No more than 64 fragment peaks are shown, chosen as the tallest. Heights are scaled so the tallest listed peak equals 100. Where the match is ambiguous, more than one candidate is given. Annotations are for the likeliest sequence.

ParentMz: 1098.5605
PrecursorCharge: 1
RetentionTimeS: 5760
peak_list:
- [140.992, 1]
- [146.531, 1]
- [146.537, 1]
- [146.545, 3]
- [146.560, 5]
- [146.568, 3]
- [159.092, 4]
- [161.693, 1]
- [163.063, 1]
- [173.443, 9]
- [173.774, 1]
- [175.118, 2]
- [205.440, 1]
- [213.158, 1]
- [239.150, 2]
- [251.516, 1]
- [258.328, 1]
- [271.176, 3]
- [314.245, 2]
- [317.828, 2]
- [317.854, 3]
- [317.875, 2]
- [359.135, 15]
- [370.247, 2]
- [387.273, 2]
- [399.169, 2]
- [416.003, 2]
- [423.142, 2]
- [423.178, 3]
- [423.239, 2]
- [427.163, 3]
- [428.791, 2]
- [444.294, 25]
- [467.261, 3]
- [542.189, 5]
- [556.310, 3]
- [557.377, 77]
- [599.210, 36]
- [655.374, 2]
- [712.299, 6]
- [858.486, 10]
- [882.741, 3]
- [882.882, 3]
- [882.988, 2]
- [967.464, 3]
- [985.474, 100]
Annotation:
557.377  y5
599.210  b5
359.135  int. WDG
858.486  y7
712.299  b6
542.189  b4
159.092  immonium W
967.464  b8
427.163  b3
655.374  y6-17
387.273  y3
399.169  a3
213.158  int. LV
Assignment: (pyro)-QEWDGLVRI, 0.99
PTMs: cyclisation to pyroglutamate on the N-terminus
Elemental formula: C50H75N13O15
Precursor error: +2.4 ppm
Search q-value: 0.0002
Species: Homo sapiens
Neutral mass: 1097.553 Da
Order not shown by the fragments: Q1-E2, V7-R8

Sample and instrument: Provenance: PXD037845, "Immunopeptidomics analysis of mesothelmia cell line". The sample was taken from Homo sapiens. No protease step here; the peptides were measured undigested. Recorded on Orbitrap Fusion.